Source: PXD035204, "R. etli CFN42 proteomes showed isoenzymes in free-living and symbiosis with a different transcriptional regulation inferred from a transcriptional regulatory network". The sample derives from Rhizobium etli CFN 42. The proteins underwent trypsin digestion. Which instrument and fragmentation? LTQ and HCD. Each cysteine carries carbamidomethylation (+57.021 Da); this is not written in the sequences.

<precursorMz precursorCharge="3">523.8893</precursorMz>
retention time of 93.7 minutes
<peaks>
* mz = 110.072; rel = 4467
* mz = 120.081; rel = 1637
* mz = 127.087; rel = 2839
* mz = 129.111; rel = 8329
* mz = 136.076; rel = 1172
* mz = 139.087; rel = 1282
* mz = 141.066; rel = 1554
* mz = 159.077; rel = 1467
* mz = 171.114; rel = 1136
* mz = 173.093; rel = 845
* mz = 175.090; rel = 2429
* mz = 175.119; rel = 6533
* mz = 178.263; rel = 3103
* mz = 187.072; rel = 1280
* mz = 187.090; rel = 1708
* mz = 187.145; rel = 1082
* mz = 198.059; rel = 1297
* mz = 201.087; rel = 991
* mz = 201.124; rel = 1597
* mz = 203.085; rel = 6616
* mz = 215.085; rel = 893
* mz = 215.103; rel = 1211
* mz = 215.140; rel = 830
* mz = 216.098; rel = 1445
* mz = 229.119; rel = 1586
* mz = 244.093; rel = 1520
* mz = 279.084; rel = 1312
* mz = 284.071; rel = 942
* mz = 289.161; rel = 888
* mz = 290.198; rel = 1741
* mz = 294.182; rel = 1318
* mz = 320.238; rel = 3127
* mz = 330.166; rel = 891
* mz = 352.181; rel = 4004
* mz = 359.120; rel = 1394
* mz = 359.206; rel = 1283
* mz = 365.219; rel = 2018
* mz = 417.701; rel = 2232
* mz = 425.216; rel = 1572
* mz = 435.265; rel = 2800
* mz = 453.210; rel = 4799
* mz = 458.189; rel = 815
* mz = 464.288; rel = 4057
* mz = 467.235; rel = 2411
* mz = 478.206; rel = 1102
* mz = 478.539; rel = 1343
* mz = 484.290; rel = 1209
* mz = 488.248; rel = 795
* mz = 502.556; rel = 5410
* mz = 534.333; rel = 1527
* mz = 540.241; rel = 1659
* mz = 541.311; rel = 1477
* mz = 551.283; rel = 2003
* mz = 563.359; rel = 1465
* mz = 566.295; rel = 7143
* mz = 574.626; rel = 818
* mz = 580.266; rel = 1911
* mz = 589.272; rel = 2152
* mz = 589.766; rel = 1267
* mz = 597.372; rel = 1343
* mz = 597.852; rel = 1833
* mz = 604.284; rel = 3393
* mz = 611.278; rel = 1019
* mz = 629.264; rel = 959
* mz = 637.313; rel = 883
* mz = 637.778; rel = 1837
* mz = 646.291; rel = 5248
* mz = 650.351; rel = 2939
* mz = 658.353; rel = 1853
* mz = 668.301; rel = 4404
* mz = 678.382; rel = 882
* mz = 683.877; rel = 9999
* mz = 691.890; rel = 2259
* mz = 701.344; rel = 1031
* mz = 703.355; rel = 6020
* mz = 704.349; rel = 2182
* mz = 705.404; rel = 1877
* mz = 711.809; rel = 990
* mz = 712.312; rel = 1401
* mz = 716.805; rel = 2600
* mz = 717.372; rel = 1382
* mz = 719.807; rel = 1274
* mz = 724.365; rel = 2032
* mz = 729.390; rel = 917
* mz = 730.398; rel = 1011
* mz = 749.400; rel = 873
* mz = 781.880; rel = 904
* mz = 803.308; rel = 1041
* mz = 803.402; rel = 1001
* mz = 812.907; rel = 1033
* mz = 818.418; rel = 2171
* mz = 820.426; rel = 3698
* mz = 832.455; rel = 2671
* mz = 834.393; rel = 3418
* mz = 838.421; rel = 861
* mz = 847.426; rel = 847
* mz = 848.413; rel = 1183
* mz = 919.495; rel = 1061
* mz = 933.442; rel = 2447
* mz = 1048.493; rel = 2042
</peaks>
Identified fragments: 175.119 y1 +R | 453.210 y3 +YD | 566.295 y4 +L | 703.355 y5 +H | 352.181 y5++ | 834.393 y6 +M | 417.701 y6++ | 467.235 y7++ +V | 1048.493 y8 +D | 589.272 y9++ +E | 646.291 y10++ +N | 711.809 y11++ +M | 279.084 b2 +M(ox)M | 580.266 y9-H2O++ | 637.778 y10-NH3++ | 215.085 b2-CH4SO | 803.308 b7-CH4SO | 502.556 precursor-CH4SO+++ | 359.120 int NED | 458.189 int NEDV | 110.072 Imm-H | 136.076 Imm-Y | 712.312 y11++ isotope
Assignment: M(ox)MNEDVMHLYDR (0.50) / MM(ox)NEDVMHLYDR (0.50)
Positional isomers that this scan does not fully resolve.
From protein: Hypothetical conserved protein (RHE_CH00813, Q2KC12)
Residues: 184-195
Measured neutral mass: 1568.646 Da